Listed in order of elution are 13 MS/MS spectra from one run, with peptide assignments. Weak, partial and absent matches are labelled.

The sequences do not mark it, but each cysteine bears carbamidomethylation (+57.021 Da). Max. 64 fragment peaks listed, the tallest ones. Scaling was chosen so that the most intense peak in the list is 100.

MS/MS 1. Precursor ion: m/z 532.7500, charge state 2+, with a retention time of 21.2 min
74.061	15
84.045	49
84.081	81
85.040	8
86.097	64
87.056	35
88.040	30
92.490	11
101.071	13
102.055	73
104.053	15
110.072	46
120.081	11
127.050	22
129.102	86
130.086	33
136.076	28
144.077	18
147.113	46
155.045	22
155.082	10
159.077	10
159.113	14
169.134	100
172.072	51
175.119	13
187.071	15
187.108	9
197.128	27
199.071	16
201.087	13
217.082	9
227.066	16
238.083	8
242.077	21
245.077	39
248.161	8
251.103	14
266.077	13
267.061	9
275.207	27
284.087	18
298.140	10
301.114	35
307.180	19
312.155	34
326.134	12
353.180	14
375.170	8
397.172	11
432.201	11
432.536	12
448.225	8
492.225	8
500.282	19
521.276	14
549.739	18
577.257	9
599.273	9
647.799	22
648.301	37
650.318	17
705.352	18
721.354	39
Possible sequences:
- EDVAEMDKK - 99%
Modified residues: none | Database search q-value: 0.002
Peak labels: E-H2O immonium at 84.045, K-NH3 immonium at 84.081, D immonium at 88.040, a1 at 102.055, M immonium at 104.053, y1-H2O at 129.102, y1-NH3 at 130.086, y1 at 147.113, a2 at 217.082, b2-H2O at 227.066, b2 at 245.077, y2 at 275.207, b3-H2O at 326.134, int. MDK at 375.170, b4-H2O at 397.172, y4 at 521.276, y5 at 650.318, y6 at 721.354

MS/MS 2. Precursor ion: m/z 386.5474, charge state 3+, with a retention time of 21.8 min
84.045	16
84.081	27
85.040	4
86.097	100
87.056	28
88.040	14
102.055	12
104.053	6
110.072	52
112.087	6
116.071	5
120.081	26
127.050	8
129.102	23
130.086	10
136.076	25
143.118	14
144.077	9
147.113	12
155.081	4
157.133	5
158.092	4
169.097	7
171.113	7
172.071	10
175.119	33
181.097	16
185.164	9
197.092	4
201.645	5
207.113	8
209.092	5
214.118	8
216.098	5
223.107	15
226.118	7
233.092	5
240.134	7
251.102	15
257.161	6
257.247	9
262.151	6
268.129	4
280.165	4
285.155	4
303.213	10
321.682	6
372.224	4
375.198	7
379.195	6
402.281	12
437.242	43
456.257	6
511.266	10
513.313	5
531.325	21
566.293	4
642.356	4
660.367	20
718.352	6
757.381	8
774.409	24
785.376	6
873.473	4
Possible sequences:
- NGLVNEEVKR - 99%
Modified residues: none | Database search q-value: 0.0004
Peak labels: E-H2O immonium at 84.045, K-NH3 immonium at 84.081, L/I immonium at 86.097, a1 at 87.056, E immonium at 102.055, R-NH3 immonium at 112.087, int. GL-CO at 143.118, a2 at 144.077, y1-NH3 at 158.092, int. GL at 171.113, b2 at 172.071, y1 at 175.119, y3++ at 201.645, int. VN at 214.118, a3 at 257.161, b3-NH3 at 268.129, b3 at 285.155, y2 at 303.213, y5-H2O++ at 321.682, y6-NH3++ at 379.195, y3 at 402.281, y7++ at 437.242, y4-H2O at 513.313, y4 at 531.325, y5-H2O at 642.356, y5 at 660.367, y6-NH3 at 757.381, y6 at 774.409, y7 at 873.473

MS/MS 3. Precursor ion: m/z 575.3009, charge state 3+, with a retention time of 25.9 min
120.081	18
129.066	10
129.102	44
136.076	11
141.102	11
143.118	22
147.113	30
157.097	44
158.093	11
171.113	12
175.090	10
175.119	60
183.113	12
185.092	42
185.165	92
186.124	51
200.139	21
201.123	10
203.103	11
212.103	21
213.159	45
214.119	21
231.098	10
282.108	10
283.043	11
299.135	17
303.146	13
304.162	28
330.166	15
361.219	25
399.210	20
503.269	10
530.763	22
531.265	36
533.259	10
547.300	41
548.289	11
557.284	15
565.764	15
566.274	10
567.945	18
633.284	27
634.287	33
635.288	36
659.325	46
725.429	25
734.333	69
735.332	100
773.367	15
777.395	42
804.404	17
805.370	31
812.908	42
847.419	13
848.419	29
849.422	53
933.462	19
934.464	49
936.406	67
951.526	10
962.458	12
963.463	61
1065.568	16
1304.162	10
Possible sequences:
- VATSRPLPENPYHSR - 99%
Modified residues: none | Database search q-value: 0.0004
Peak labels: Y immonium at 136.076, a2 at 143.118, y1-NH3 at 158.093, b2 at 171.113, y1 at 175.119, y5++ at 330.166, y3 at 399.210, y5 at 659.325, b7 at 725.429, y6 at 773.367, y13++ at 777.395, y14-NH3++ at 804.404, y14++ at 812.908, b9 at 951.526, b10 at 1065.568

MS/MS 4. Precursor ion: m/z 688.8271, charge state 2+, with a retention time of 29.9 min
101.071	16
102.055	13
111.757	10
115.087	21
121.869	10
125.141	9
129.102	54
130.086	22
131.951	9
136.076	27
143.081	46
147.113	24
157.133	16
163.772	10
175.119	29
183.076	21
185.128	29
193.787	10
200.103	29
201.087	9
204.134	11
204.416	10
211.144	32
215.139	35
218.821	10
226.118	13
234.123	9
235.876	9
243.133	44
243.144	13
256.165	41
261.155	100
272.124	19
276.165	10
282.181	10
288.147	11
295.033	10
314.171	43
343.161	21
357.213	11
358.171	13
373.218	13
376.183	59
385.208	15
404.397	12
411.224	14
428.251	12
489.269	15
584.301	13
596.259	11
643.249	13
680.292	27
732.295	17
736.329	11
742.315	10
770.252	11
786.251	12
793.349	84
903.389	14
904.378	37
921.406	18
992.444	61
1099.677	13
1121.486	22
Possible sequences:
- AALEAQGSCLN[Deamidated]NK - 98%
Modified residues: deamidation on N11 | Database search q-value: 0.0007
Peak labels: Q immonium at 101.071, E immonium at 102.055, a2 at 115.087, y1-H2O at 129.102, y1-NH3 at 130.086, b2 at 143.081, y1 at 147.113, int. AL-CO at 157.133, int. EA-H2O at 183.076, int. AL at 185.128, int. AQ at 200.103, int. EA at 201.087, int. LE-CO at 215.139, int. LE at 243.133, y2-H2O at 243.144, b3 at 256.165, y2 at 261.155, int. ALE at 314.171, int. LN[Deamidated]N at 343.161, a4 at 357.213, y3-H2O at 358.171, y3 at 376.183, b4 at 385.208, y4 at 489.269, b6 at 584.301, y6 at 736.329, y7 at 793.349, y8-NH3 at 904.378, y8 at 921.406, y9 at 992.444, y10 at 1121.486

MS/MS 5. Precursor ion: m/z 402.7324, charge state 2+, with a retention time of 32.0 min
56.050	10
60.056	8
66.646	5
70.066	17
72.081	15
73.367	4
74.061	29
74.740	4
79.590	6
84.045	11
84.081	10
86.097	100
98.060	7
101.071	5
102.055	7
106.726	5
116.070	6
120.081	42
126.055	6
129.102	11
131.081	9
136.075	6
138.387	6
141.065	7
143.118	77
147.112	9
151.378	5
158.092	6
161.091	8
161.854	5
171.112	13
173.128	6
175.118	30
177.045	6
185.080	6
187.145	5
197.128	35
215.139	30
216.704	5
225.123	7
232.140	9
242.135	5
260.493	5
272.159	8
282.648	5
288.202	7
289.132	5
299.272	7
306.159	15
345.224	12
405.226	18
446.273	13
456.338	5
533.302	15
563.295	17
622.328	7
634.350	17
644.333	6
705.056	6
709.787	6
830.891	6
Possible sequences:
- GLTSTLGR - 90%
- ITGSTLGR - 10%
Modified residues: none | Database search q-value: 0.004
Peak labels under the best match: T immonium at 74.061, L/I immonium at 86.097, a2 at 143.118, y1-NH3 at 158.092, b2 at 171.112, y1 at 175.118, y2 at 232.140, b3 at 272.159, y3 at 345.224, y4 at 446.273, y5 at 533.302, y6 at 634.350

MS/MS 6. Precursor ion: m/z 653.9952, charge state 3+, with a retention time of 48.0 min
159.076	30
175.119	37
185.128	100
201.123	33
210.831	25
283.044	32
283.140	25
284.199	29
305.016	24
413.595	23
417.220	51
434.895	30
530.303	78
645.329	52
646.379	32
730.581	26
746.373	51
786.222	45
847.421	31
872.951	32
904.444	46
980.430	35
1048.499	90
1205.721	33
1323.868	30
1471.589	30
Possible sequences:
- LAVTGSPAGSAGSGTTDLNQR - 99%
Modified residues: none | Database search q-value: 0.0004
Peak labels: int. TG at 159.076, y1 at 175.119, b2 at 185.128, int. VT at 201.123, b3 at 284.199, y3 at 417.220, y4 at 530.303, y5 at 645.329, y6 at 746.373, y7 at 847.421, y8 at 904.444, y10 at 1048.499

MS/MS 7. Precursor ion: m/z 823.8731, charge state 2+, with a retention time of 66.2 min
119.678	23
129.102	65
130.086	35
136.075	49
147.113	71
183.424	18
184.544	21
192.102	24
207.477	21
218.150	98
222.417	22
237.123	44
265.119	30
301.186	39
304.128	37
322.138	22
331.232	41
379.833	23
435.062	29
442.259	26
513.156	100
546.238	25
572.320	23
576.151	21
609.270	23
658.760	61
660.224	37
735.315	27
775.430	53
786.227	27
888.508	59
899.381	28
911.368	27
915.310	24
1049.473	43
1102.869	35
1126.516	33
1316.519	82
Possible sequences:
- YTGAQINEAACDLAK with a sodium ion in place of a proton (+21.982 Da); the site is not settled - 90%
Peak labels: y1-H2O at 129.102, y1-NH3 at 130.086, Y immonium at 136.075, y1 at 147.113, y2 at 218.150, a2 at 237.123, b2 at 265.119, b3-H2O at 304.128, b3 at 322.138, y3 at 331.232, b8 at 899.381, y10 at 1126.516, b12 at 1316.519

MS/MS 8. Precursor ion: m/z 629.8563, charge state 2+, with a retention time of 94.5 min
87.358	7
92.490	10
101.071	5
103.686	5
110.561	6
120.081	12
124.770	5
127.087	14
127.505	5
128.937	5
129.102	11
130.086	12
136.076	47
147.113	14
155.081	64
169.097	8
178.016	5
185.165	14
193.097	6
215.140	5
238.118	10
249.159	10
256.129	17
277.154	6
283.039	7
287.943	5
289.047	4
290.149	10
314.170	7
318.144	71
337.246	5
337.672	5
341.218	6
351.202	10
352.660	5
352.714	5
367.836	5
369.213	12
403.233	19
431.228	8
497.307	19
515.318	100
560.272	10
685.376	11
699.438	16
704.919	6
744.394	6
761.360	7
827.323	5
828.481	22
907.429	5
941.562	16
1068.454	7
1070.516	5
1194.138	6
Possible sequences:
- PGYLEALPGTLK - 99%
Modified residues: none | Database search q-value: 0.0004
Peak labels: a2 at 127.087, y1-H2O at 129.102, y1-NH3 at 130.086, Y immonium at 136.076, y1 at 147.113, b2 at 155.081, int. TL at 215.140, int. PGT-H2O at 238.118, int. YL-CO at 249.159, int. PGT at 256.129, int. YL at 277.154, a3 at 290.149, int. LEA at 314.170, b3 at 318.144, y7-H2O++ at 341.218, int. LPGT at 369.213, a4 at 403.233, b4 at 431.228, y5-H2O at 497.307, y5 at 515.318, b5 at 560.272, y7 at 699.438, b7 at 744.394, y8 at 828.481, y9 at 941.562

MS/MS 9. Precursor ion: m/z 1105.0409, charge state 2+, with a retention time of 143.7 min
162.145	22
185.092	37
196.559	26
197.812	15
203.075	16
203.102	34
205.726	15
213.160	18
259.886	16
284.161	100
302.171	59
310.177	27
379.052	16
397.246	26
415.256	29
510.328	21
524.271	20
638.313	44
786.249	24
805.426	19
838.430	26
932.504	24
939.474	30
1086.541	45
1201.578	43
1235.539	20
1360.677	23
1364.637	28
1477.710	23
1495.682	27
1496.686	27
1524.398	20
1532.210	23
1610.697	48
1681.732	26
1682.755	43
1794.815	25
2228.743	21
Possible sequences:
- TTVLLADMYDFTTVNDVYK - 75%
Peak labels: b2-H2O at 185.092, b2 at 203.102, int. VL at 213.160, b3-H2O at 284.161, b3 at 302.171, y2 at 310.177, b4-H2O at 397.246, b4 at 415.256, b5-H2O at 510.328, y4 at 524.271, y5 at 638.313, y7 at 838.430, y8 at 939.474, y9 at 1086.541, y10 at 1201.578, y11 at 1364.637, y12 at 1495.682, y12 isotope at 1496.686, y13 at 1610.697, y14 at 1681.732, y15 at 1794.815

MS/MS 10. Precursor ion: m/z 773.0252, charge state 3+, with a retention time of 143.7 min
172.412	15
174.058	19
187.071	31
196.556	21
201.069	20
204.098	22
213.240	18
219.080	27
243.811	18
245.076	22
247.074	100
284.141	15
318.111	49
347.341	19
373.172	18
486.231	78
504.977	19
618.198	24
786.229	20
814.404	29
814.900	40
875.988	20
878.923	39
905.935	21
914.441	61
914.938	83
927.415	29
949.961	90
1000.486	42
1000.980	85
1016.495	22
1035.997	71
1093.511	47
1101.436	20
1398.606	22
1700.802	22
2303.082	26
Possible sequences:
- MDATAAELVEERDTALDFLGQ plus a sodium ion in place of a proton (+21.982 Da), site not determined - 40%
Peak labels: y2-NH3 at 187.071, y2 at 204.098, a2 at 219.080, b2 at 247.074, b3 at 318.111, int. TAAE at 373.172, y14++ at 814.404, y14++ isotope at 814.900, y15++ at 878.923, y16-NH3++ at 905.935, y16++ at 914.441, y16++ isotope at 914.938, b17++ at 927.415, y17++ at 949.961, y18++ at 1000.486, y18++ isotope at 1000.980, y19++ at 1035.997, y20++ at 1093.511, y12-NH3 at 1398.606

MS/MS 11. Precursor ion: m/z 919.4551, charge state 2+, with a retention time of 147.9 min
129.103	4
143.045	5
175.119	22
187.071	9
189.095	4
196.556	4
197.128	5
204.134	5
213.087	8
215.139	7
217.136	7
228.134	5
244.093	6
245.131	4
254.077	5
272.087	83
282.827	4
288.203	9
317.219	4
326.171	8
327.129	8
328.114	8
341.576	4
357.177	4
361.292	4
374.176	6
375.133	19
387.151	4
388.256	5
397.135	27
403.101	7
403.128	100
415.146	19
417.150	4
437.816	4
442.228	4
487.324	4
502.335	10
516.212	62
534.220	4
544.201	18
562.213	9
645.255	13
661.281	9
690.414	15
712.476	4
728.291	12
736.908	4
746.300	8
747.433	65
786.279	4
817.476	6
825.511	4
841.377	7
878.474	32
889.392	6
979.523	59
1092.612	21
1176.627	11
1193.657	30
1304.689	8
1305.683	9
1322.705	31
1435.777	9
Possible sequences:
- [Formyl]-GGEMIETLTMGSTTLIR - 90%
Modified residues: formylation on the N-terminus | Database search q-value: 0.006
Peak labels: b2 at 143.045, y1 at 175.119, int. GE at 187.071, int. TL-H2O at 197.128, int. TL at 215.139, int. MI-CO at 217.136, a3 at 244.093, int. MI at 245.131, b3-H2O at 254.077, b3 at 272.087, y2 at 288.203, int. EMI at 374.176, a4 at 375.133, b4 at 403.128, y4 at 502.335, b5 at 516.212, b6 at 645.255, y6 at 690.414, b7-H2O at 728.291, b7 at 746.300, y7 at 747.433, b8-H2O at 841.377, y8 at 878.474, y9 at 979.523, y10 at 1092.612, y11-NH3 at 1176.627, y11 at 1193.657, y12-H2O at 1304.689, y12-H2O isotope at 1305.683, y12 at 1322.705, y13 at 1435.777

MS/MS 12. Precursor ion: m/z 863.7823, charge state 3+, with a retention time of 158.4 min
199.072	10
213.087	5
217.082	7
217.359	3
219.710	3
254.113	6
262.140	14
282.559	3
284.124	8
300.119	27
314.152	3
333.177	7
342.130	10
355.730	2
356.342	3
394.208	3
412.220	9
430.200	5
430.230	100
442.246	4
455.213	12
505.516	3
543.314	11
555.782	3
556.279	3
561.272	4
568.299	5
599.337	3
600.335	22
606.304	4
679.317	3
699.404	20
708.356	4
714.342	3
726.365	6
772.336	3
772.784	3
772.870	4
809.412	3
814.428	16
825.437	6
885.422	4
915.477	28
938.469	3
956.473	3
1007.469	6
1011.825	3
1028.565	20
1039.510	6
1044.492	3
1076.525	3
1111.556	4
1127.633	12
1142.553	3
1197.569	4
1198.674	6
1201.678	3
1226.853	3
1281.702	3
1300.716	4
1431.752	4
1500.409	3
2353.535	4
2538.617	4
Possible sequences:
- DTTPDELLSAVM[Oxidation]TAVLTDVGLPADK via the M+1 peak - 90%
Modified residues: oxidation on M12 | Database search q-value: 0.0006
Peak labels: b2-H2O at 199.072, int. PD at 213.087, b2 at 217.082, y2 at 262.140, int. PAD at 284.124, b3-H2O at 300.119, y3 at 333.177, int. PDE at 342.130, y4-H2O at 412.220, y4 at 430.230, int. PDEL at 455.213, y5 at 543.314, int. PDELL at 568.299, y6 at 600.335, y7 at 699.404, b7 at 772.336, y8 at 814.428, b8 at 885.422, y9 at 915.477, y10 at 1028.565, y11 at 1127.633, b11 at 1142.553, y12 at 1198.674, y13-H2O at 1281.702

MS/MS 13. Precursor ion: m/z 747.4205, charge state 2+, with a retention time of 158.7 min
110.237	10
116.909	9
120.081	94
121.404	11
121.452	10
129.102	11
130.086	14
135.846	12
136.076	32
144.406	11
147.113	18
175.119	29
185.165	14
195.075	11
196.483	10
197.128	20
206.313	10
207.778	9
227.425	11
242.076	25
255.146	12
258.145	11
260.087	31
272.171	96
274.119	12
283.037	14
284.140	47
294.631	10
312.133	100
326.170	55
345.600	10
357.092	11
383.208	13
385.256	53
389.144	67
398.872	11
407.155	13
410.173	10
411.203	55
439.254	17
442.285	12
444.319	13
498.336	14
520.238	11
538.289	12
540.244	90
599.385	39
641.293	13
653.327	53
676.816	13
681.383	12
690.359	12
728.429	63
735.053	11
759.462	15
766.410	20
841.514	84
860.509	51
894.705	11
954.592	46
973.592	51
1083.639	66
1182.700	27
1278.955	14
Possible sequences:
- [Formyl]-WPVELLETLLPR - 90%
Modified residues: formylation on the N-terminus | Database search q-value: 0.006
Peak labels: y1 at 175.119, int. PV at 197.128, y2-NH3 at 255.146, y2 at 272.171, a2 at 284.140, b2 at 312.133, int. PVE at 326.170, a3 at 383.208, y3 at 385.256, b3 at 411.203, int. PVEL at 439.254, y4 at 498.336, b4 at 540.244, y5 at 599.385, b5 at 653.327, int. PVELLE at 681.383, y6 at 728.429, b6 at 766.410, y7 at 841.514, y8 at 954.592, y9 at 1083.639, y10 at 1182.700

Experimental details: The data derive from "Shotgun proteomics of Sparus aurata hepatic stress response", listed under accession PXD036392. Origin (species): Sparus aurata. Experimental condition: material: liver; trial: overcrowding; time: 54 days. Proteolysis was carried out with trypsin. The instrument was Q Exactive.